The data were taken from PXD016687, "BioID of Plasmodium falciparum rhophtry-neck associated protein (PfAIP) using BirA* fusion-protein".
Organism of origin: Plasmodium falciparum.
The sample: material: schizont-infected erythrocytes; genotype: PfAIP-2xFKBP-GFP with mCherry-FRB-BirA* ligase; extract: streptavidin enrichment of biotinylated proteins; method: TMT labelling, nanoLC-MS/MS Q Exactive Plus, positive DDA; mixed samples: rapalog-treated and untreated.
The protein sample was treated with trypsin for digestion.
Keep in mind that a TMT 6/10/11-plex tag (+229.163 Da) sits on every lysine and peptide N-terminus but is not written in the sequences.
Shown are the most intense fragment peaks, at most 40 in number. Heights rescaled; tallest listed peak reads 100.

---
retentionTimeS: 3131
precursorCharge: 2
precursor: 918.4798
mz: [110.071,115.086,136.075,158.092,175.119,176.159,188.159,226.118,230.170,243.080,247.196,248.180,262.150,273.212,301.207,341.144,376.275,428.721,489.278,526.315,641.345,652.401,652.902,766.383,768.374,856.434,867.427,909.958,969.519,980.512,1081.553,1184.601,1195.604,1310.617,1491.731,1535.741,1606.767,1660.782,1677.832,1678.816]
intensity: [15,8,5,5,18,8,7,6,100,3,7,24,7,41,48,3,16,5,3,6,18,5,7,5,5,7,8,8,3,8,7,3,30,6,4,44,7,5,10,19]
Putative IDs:
* APQDNTLTNYNISR - 99%
Modifications: only the fixed ones
Monoisotopic mass: 1834.9376 Da
Matched intensity: 73%
Bond coverage: 11 of 13
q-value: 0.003
Precursor neutral mass: 1834.945 Da
Specificity: one end was not made by the enzyme
Order not fixed by the main ion series: P2-Q3, N11-I12
Annotated peaks: [(136.075, "imm(Y)"), (158.092, "y1-NH3"), (175.119, "y1"), (226.118, "int PQ"), (230.170, "whole tag"), (262.150, "y2"), (273.212, "a1"), (301.207, "b1"), (341.144, "int PQD"), (489.278, "y4"), (526.315, "b3"), (641.345, "b4"), (766.383, "y6"), (768.374, "y13²⁺"), (856.434, "b6"), (867.427, "y7"), (909.958, "prec-NH3²⁺"), (969.519, "b7"), (980.512, "y8"), (1081.553, "y9"), (1184.601, "b9"), (1195.604, "y10"), (1310.617, "y11"), (1535.741, "y13")]